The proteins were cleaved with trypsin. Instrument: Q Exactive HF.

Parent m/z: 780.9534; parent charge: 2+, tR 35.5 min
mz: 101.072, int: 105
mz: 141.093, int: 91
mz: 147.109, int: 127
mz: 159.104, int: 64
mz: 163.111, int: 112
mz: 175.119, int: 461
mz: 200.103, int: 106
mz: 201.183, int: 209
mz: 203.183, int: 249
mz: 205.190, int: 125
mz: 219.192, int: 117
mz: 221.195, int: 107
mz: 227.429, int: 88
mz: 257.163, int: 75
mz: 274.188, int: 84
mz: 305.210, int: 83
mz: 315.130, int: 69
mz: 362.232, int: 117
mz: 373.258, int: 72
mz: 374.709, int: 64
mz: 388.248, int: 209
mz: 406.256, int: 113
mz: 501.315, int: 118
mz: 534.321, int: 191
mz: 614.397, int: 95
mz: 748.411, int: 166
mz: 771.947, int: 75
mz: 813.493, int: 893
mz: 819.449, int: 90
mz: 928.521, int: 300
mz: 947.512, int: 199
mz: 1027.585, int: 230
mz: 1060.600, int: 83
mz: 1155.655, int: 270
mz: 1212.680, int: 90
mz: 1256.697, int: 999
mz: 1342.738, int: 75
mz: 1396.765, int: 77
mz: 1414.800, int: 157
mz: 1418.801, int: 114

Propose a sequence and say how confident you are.
[+304.2054]-TQVDAQLQVVR
Est. probability: 99%
Lower-ranked matches: none

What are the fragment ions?
101.072: imm Q, 175.119: y1, 200.103: int AQ, 257.163: y2-NH3, 274.188: y2, 305.210: cleaved tag, 315.130: int DAQ, 373.258: y3, 406.256: b1, 501.315: y4, 534.321: b2, 614.397: y5, 748.411: b4, 771.947: precursor-H2O^2, 813.493: y7, 819.449: b5, 928.521: y8, 947.512: b6, 1027.585: y9, 1060.600: b7, 1155.655: y10

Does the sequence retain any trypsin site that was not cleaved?
None present.

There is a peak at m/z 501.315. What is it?
The peak at m/z 501.315 is assigned to y4, which represents the last 4 residues (QVVR), charge 1+.

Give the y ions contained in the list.
y1, y2, y3, y4, y5, y7, y8, y9 and y10.

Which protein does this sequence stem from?
E3 ubiquitin protein ligase (A0A8C2Y1M8), residues 842 to 852 (shared; other genes: 4).